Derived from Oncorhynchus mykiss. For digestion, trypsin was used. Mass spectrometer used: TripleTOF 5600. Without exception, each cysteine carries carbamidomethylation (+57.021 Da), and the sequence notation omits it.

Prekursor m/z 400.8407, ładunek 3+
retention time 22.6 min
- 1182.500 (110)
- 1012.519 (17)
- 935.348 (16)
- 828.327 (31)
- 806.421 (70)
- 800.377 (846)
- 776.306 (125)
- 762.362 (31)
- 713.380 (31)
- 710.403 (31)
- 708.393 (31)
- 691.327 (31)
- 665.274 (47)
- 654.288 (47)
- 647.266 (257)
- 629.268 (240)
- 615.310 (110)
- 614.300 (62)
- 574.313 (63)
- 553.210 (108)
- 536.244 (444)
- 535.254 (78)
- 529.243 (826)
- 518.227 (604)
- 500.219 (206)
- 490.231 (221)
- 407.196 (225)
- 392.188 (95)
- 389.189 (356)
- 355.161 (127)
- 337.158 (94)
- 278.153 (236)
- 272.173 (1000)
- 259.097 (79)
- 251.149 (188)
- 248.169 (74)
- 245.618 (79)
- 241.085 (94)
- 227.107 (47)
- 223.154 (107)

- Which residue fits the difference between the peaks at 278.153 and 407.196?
  A residue mass of 129.043, that of glutamate (E), matches the observed gap of 129.043.

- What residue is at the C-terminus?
  Lysine, written K.

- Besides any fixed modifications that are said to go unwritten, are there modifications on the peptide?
  No modification to report.

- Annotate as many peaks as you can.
  278.153 y2, 407.196 y3, 536.244 b4, 665.274 b5, 389.189 y3-H2O, 355.161 b3-H2O, 518.227 b4-H2O, 647.266 b5-H2O, 776.306 b6-H2O

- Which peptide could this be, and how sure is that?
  {"EDKYEEEMK": "99%"}